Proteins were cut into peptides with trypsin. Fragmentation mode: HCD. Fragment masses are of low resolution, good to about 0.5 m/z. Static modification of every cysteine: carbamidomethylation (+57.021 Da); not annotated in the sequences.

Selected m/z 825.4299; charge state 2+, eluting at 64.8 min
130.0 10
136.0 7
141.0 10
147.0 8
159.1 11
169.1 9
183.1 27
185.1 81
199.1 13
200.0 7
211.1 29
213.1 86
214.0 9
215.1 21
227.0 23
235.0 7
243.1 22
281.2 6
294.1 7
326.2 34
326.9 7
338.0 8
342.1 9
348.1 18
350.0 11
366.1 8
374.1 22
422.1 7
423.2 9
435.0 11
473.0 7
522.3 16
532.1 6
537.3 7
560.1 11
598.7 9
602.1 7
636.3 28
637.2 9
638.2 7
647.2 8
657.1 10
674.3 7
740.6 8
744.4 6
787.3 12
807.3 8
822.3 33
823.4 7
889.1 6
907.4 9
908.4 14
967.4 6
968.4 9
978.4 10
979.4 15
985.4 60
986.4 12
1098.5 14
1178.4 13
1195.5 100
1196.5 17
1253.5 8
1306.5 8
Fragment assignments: [(130.0, "y1-NH3"), (136.0, "immonium Y"), (147.0, "y1"), (159.1, "immonium W"), (185.1, "a2"), (213.1, "b2"), (326.2, "b3"), (348.1, "y3"), (435.0, "y4"), (522.3, "y5"), (636.3, "y6"), (637.2, "y6 iso1"), (822.3, "y7"), (823.4, "y7 iso1"), (967.4, "y8-H2O"), (968.4, "y8-NH3"), (985.4, "y8"), (986.4, "y8 iso1"), (1098.5, "y9"), (1178.4, "y10-NH3"), (1195.5, "y10"), (1196.5, "y10 iso1"), (1306.5, "y11-H2O")]
Rank 1: IVLEPIYWNSSNSK
Assignment confidence: high, 99%
Next best: nothing close
Mods: none | Elemental formula: C76H116N18O23 | Theoretical neutral mass: 1648.8461 Da | Backbone bonds with an ion: 11 of 13 | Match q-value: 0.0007 | Neutral mass: 1648.845 Da | Order taken from the database: I1-V2, N12-S13